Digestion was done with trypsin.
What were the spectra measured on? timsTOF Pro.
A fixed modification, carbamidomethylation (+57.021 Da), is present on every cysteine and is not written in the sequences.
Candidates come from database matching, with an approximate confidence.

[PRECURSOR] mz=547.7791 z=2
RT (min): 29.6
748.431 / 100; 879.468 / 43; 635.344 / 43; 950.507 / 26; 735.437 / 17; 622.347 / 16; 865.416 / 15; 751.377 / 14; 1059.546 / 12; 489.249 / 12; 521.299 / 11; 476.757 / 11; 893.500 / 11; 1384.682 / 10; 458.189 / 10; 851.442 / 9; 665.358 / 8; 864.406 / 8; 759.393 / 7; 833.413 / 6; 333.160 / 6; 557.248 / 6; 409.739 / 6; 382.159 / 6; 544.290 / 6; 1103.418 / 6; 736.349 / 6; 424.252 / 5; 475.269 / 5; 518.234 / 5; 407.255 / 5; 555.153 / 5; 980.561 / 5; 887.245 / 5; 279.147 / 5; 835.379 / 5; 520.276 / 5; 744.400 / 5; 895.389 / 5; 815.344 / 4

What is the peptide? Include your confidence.
GSAMLNNIFK
Estimated confidence: very high

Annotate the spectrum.
y3 at 407.255 | y4 at 521.299 | y5 at 635.344 | y6 at 748.431 | y7 at 879.468 | y8 at 950.507

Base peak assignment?
The m/z 748.431 peak is y6, meaning the last 6 residues (LNNIFK), charge 1+.